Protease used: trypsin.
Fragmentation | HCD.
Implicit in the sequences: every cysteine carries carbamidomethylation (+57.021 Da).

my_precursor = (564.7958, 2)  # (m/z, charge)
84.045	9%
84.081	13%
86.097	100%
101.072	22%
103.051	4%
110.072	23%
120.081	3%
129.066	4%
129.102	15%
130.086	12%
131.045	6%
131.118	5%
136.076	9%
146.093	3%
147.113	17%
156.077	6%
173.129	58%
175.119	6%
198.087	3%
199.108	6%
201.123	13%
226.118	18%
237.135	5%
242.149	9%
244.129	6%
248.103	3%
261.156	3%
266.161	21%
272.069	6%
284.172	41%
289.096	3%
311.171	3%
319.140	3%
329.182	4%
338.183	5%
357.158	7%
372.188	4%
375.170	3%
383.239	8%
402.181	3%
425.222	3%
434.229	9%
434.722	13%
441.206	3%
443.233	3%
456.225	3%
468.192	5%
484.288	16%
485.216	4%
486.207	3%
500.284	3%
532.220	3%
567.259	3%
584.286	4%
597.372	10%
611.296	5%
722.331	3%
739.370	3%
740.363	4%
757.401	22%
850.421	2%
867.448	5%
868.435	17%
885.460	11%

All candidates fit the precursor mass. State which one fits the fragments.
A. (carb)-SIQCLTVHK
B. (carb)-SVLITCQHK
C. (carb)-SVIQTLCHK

The answer is A, (carb)-SIQCLTVHK. Series b and y, matched ions: 12 for A, 3 for B and 3 for C.

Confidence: firm, 99%
Annotation: imm(Q-NH3) at 84.045, imm(K-NH3) at 84.081, imm(L/I) at 86.097, imm(Q) at 101.072, a1 at 103.051, imm(H) at 110.072, y1-H2O at 129.102, y1-NH3 at 130.086, b1 at 131.045, y1 at 147.113, internal TV-CO at 173.129, internal TV at 201.123, b2-H2O at 226.118, internal VH at 237.135, internal IQ at 242.149, b2 at 244.129, y2-H2O at 266.161, y2 at 284.172, internal QC at 289.096, internal TVH at 338.183, internal CLT-H2O at 357.158, b3 at 372.188, internal CLT at 375.170, y3 at 383.239, internal IQC at 402.181, y7-H2O++ at 434.229, y7-NH3++ at 434.722, y7++ at 443.233, y4 at 484.288, b4 at 532.220, y5 at 597.372, y6 at 757.401, y7-H2O at 867.448, y7-NH3 at 868.435, y7 at 885.460